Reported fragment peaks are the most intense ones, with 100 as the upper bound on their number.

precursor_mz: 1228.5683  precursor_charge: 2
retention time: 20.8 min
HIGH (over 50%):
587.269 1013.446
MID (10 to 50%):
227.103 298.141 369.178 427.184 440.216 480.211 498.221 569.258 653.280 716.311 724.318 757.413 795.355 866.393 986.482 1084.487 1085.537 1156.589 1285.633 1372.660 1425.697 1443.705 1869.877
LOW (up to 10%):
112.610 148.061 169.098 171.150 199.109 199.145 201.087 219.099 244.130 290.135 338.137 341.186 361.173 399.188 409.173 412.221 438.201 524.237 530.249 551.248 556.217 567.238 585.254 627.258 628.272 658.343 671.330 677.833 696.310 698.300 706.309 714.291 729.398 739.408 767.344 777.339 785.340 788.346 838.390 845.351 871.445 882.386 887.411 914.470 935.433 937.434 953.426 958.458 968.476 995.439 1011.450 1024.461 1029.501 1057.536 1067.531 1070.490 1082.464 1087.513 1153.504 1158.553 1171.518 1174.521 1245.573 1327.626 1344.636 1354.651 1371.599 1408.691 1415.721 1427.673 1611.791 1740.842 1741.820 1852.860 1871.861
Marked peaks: y1+ +E = 148.06 | y2+ +A = 219.10 | y3+ +A = 290.14 | y4+ +A = 361.17 | y6+ +PE = 587.27 | y7+ +E = 716.31 | y8+ +E = 845.35 | y10+ +PA = 1013.45 | y11+ +A = 1084.49 | y12+ +S = 1171.52 | y14+ +AE = 1371.60 | b2+ +VV = 199.15 | b5+ +SED = 530.25 | b6+ +K = 658.34 | b7+ +V = 757.41 | b8+ +N = 871.45 | b9+ +D = 986.48 | b10+ +V = 1085.54 | b11+ +A = 1156.59 | b12+ +E = 1285.63 | b13+ +S = 1372.66 | b14+ +A = 1443.71 | b16+ +PA = 1611.79 | b17+ +E = 1740.84 | b18+ +E = 1869.88 | b18++ = 935.43 | y2-H2O+ = 201.09 | y6-H2O+ = 569.26 | y7-H2O+ = 698.30 | y10-H2O+ = 995.44 | y12-H2O+ = 1153.50 | b7-H2O+ = 739.41 | b9-H2O+ = 968.48 | b10-H2O+ = 1067.53 | b13-H2O+ = 1354.65 | b13-H2O++ = 677.83 | b14-H2O+ = 1425.70 | b18-NH3+ = 1852.86 | a2+ = 171.15 | int(AP) = 169.10 | int(EP-CO) = 199.11 | int(EP) = 227.10 | int(DK) = 244.13 | int(PAE) = 298.14 | int(APAE) = 369.18 | int(PAEE) = 427.18 | int(PEAAA) = 440.22 | int(PAEEP) = 524.24 | int(PAEEPE) = 653.28
Call: VVSEDKVNDVAESAPAEEPEAAAE (90%)
PTMs: none | Molecular formula: C102H162N26O44 | Calculated monoisotopic mass: 2455.1238 Da | Share of listed intensity explained: 72% | Bond coverage: 18 of 23 | From protein: Large ribosomal subunit protein bL9 (rplI, Q72DH1) | Position in protein: 144-167 | Taxon: Nitratidesulfovibrio vulgaris | Measured neutral mass: 2455.122 Da | Order not fixed by the main ion series: S3-D5, P15-A16, P19-E20

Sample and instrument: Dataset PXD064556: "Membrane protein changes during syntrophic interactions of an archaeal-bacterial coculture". Species listed for the study: Nitratidesulfovibrio vulgaris str. Hildenborough and Methanococcus maripaludis S2. Conditions of this sample: material: whole cells; medium: CCMA medium, anaerobic, 37 °C; time: stationary phase. Protease for the digest: trypsin. Data were collected with HCD fragmentation on Orbitrap Exploris 480.